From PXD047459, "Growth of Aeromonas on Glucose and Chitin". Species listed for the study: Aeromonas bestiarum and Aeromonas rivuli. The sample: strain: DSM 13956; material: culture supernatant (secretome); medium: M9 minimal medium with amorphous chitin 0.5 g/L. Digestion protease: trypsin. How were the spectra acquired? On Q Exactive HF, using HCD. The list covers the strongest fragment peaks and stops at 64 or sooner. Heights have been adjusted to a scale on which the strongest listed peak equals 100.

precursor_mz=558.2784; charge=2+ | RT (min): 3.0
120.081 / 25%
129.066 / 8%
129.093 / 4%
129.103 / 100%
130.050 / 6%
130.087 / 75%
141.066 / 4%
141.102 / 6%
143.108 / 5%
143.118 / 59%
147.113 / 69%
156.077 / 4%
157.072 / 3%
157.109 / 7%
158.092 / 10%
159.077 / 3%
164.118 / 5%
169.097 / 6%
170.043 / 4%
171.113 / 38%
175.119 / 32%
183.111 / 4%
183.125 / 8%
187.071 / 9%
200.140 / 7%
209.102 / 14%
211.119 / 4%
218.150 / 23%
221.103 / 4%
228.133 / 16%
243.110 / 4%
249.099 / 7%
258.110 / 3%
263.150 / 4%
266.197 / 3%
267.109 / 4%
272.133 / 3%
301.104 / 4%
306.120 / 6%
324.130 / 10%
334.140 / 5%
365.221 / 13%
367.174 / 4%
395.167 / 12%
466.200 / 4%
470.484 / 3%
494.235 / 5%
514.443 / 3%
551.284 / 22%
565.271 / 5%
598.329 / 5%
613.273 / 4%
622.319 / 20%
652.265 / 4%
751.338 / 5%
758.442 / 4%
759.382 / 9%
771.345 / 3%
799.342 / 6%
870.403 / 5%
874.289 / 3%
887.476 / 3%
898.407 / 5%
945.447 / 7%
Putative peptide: VAGEHAGEFAK (confident, 99%)
PTMs: none; Calculated mass: 1114.5407 Da; Matched intensity: 76%; Bond coverage: 8 of 10; Protein: Fumarate reductase flavoprotein subunit (frdA, A0AAP4N0M6); Protein positions: 406-416
Fragment matches:
120.081 / 25% F immonium
129.066 / 8% int AG
129.093 / 4% unknown
129.103 / 100% y1-18
130.050 / 6% unknown
130.087 / 75% y1-17
141.066 / 4% unknown
141.102 / 6% unknown
143.108 / 5% unknown
143.118 / 59% a2
147.113 / 69% y1
156.077 / 4% unknown
157.072 / 3% unknown
157.109 / 7% unknown
158.092 / 10% unknown
159.077 / 3% int GE-28
164.118 / 5% unknown
169.097 / 6% unknown
170.043 / 4% unknown
171.113 / 38% b2
175.119 / 32% unknown
183.111 / 4% unknown
183.125 / 8% unknown
187.071 / 9% int GE
200.140 / 7% a3
209.102 / 14% int HA
211.119 / 4% unknown
218.150 / 23% y2
221.103 / 4% unknown
228.133 / 16% b3
243.110 / 4% unknown
249.099 / 7% int EH-18
258.110 / 3% int AGE
263.150 / 4% unknown
266.197 / 3% unknown
267.109 / 4% int EH
272.133 / 3% unknown
301.104 / 4% unknown
306.120 / 6% int GEH-18
324.130 / 10% int GEH
334.140 / 5% int GEF
365.221 / 13% y3
367.174 / 4% unknown
395.167 / 12% int AGEH
466.200 / 4% unknown
470.484 / 3% unknown
494.235 / 5% b5
514.443 / 3% unknown
551.284 / 22% y5
565.271 / 5% b6
598.329 / 5% unknown
613.273 / 4% unknown
622.319 / 20% y6
652.265 / 4% unknown
751.338 / 5% b8
758.442 / 4% unknown
759.382 / 9% y7
771.345 / 3% unknown
799.342 / 6% unknown
870.403 / 5% y8-18
874.289 / 3% unknown
887.476 / 3% unknown
898.407 / 5% b9
945.447 / 7% y9